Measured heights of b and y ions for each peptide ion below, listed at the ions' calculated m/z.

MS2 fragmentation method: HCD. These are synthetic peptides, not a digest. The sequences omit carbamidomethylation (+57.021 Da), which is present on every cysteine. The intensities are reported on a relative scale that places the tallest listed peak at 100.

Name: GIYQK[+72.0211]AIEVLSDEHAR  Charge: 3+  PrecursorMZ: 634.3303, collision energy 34
171.113 = 15% b2
175.119 = 31% y1
246.156 = 6% y2
314.146 = 3% y5^2
334.176 = 5% b3
357.662 = 6% y6^2
383.215 = 12% y3
414.204 = 8% y7^2
463.738 = 3% y8^2
512.258 = 31% y4
528.259 = 13% y9^2
584.801 = 5% y10^2
620.320 = 3% y11^2
627.284 = 20% y5
662.351 = 6% b5
714.317 = 100% y6
720.378 = 10% y12^2
733.388 = 7% b6
827.401 = 76% y7
828.417 = 35% b14^2
846.472 = 4% b7
926.469 = 47% y8
975.515 = 4% b8
1055.512 = 56% y9
1168.596 = 32% y10
1239.633 = 30% y11
1439.749 = 11% y12

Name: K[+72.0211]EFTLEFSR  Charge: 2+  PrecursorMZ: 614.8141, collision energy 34
175.119 = 31% y1
262.151 = 4% y2
330.166 = 29% b2
409.219 = 15% y3
477.234 = 13% b3
538.262 = 12% y4
651.346 = 20% y5
752.394 = 37% y6
899.462 = 100% y7
1028.505 = 33% y8

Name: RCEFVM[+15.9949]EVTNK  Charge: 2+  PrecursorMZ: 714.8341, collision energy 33
147.113 = 80% y1
261.156 = 100% y2
362.203 = 87% y3
461.272 = 25% y4
590.314 = 10% y5

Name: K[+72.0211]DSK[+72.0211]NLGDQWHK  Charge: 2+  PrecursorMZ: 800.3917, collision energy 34
147.113 = 26% y1
284.172 = 72% y2
316.150 = 74% b2
403.182 = 47% b3
470.251 = 36% y3
598.310 = 31% y4
603.298 = 11% b4
642.820 = 15% y10^2
700.334 = 14% y11^2
713.337 = 21% y5
717.341 = 23% b5
770.358 = 100% y6
830.425 = 15% b6
883.442 = 59% y7
997.485 = 87% y8
1197.601 = 16% y9
1284.633 = 61% y10
1399.660 = 35% y11